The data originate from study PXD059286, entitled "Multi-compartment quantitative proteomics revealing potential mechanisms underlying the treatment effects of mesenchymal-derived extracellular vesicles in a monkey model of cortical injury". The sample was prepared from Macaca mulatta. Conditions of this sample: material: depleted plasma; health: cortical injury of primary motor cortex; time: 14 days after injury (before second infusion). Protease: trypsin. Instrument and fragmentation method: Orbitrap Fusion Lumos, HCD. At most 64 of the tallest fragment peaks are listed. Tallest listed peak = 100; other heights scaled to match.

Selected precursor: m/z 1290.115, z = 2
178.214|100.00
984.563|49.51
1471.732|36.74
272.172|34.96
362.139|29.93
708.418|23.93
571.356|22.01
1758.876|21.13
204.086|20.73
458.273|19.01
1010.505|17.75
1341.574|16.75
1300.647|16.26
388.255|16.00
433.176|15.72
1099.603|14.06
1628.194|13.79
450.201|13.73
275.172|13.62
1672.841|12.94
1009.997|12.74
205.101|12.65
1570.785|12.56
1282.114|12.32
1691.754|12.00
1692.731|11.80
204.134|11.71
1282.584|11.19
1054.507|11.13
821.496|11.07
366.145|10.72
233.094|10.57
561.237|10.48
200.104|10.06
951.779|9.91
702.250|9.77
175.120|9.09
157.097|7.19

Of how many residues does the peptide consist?
Residues: 23.

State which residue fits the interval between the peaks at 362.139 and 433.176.
Spacing 71.037 -> alanine (A), residue mass 71.037.

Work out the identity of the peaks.
175.12 y1, 272.17 y2, 458.27 y4, 571.36 y5, 708.42 y6, 821.50 y7, 984.56 y8, 1099.60 y9, 1300.65 y11, 1471.73 y13, 1570.79 y14, 1758.88 y16, 1010.00 y18++, 233.09 b2, 362.14 b3, 433.18 b4, 561.24 b5, 205.10 a2, 157.10 VG internal, 200.10 AQ internal, 1010.51 y18++ isotope

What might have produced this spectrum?
TMEAQPYSTVGNSNN(deam)YLHLSVPR, probability 98%